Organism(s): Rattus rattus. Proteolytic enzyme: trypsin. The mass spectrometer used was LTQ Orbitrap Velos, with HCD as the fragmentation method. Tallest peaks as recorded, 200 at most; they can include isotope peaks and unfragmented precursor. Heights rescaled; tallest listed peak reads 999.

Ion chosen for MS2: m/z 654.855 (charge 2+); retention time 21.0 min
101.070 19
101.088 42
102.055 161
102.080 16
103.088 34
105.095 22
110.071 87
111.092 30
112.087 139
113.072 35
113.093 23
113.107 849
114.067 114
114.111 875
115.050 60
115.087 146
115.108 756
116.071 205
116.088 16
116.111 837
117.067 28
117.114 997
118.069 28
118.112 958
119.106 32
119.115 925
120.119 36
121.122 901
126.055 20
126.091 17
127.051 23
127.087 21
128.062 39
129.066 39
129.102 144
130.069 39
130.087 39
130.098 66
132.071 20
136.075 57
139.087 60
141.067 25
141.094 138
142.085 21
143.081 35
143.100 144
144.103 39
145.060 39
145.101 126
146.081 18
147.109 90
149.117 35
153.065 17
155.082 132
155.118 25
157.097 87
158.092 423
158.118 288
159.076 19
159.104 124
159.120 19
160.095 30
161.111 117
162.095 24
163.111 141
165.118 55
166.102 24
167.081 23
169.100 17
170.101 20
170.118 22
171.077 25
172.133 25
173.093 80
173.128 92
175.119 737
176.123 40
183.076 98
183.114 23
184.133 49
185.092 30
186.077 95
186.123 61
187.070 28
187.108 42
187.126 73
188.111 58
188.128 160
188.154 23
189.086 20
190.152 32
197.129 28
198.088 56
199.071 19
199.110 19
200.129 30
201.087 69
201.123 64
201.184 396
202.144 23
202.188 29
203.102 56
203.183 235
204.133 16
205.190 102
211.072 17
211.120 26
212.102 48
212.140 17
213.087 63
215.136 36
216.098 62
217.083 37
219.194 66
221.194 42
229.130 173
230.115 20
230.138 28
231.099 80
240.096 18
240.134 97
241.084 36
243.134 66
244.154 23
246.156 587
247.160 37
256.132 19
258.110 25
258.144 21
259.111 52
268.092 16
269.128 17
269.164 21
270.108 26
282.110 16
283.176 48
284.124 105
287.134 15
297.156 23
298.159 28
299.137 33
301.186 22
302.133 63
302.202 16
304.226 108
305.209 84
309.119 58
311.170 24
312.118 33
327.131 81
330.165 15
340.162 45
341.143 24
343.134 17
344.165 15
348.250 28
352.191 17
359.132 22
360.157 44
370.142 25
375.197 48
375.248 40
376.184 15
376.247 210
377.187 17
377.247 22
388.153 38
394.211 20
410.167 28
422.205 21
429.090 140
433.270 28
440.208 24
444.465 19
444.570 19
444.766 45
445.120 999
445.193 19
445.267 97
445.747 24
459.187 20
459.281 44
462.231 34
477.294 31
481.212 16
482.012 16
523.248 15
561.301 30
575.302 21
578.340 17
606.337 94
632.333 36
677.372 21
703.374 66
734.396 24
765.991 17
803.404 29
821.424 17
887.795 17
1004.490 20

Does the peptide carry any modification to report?
Yes, the peptide carries an iTRAQ 8-plex tag on the N-terminus.

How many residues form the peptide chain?
The peptide is 10 residues long.

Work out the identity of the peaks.
ion	m/z
y1	175.119
y2	246.156
y3	375.197
y5	575.302
y6	632.333
y7	703.374
y7^2+	352.191
b1	376.247
b2	477.294
b3	606.337
b4	677.372
b5	734.396
b6	821.424
y1-NH3	158.092
y2-NH3	229.130
b2-H2O	459.281
b6-H2O	803.404
a1	348.250
a3	578.340
int(AGS-H2O)	198.088
int(AGS)	216.098
int(EAG-H2O)	240.096
int(GSL-H2O)	240.134
int(EAG)	258.110
int(GSL)	258.144
int(TEA-H2O)	284.124
int(TEA)	302.133
int(SLE)	330.165
Imm-E	102.055
Imm-R-NH3	112.087
tag ion	305.209
reporter ion	113.107
reporter ion	114.111
reporter ion	115.108
reporter ion	116.111
reporter ion	117.114
reporter ion	118.112
reporter ion	119.106
reporter ion	119.115
reporter ion	120.119
reporter ion	121.122
y1 isotope	176.123
y2 isotope	247.160
b1 isotope	377.247

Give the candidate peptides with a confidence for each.
[iTRAQ8plex]-ATEAGSLEAR (prob. 99%)

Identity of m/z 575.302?
The peak at m/z 575.302 belongs to y5, i.e. the last 5 residues (SLEAR), charge 1+.